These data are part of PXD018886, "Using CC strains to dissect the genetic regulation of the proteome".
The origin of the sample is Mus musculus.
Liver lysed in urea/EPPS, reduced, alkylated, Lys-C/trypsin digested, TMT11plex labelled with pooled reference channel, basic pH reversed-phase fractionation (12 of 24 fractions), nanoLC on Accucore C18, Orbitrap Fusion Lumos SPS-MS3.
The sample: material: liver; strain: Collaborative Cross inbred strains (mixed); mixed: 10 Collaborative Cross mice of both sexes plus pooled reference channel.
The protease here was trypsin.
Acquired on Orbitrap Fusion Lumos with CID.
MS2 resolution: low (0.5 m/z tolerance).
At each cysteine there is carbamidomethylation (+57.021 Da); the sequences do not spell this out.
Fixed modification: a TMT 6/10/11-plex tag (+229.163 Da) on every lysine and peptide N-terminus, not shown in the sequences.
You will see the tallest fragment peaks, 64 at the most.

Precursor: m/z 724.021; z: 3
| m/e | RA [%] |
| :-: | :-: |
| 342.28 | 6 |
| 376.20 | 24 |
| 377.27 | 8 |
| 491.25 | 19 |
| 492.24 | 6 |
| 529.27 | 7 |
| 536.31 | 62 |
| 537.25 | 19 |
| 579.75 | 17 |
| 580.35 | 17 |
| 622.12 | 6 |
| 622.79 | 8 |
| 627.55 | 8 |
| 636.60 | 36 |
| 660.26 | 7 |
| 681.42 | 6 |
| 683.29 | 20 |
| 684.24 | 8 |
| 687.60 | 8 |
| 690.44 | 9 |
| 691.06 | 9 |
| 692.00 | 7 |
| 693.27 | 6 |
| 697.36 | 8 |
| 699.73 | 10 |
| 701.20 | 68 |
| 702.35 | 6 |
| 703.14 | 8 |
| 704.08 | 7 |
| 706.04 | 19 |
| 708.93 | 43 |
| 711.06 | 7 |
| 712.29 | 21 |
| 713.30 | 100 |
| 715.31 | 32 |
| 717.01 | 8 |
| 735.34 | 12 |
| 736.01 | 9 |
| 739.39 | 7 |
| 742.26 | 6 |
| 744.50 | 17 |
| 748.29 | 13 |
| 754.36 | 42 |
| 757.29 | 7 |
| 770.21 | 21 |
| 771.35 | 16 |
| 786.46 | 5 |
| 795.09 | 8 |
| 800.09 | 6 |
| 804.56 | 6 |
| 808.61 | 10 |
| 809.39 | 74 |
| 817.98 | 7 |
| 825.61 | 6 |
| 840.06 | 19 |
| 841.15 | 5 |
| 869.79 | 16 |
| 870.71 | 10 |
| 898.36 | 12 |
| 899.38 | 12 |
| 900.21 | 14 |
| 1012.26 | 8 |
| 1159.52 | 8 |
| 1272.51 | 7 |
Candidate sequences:
  ISSEYSDM[Oxidation]IESFCK, 99%
Mods: oxidation on M8
Formula: C88[13C]8H150N18[15N]2O32S2
Explained intensity: 44%
Cleavages seen: 8 of 13
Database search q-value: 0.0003
Source protein: UDP-glucuronosyltransferase (Ugt2b1, Q8R084)
Protein positions: 116-129
Species: Mus musculus
Precursor neutral mass: 2169.041 Da
Order not fixed by the main ion series: I1-Y5, S6-D7
Peak assignments:
- y3^2+, 342.28
- y1, 376.20
- y1 13C, 377.27
- y2, 536.31
- y2 13C, 537.25
- b8^2+, 579.75
- y7^2+, 580.35
- b9^2+, 636.60
- y9^2+, 681.42
- y3, 683.29
- y3 13C, 684.24
- b10^2+, 701.20
- b11-H2O^2+, 735.34
- b11^2+, 744.50
- y4, 770.21
- b5, 809.39
- b12^2+, 817.98
- b13^2+, 898.36
- y5, 899.38
- y7, 1159.52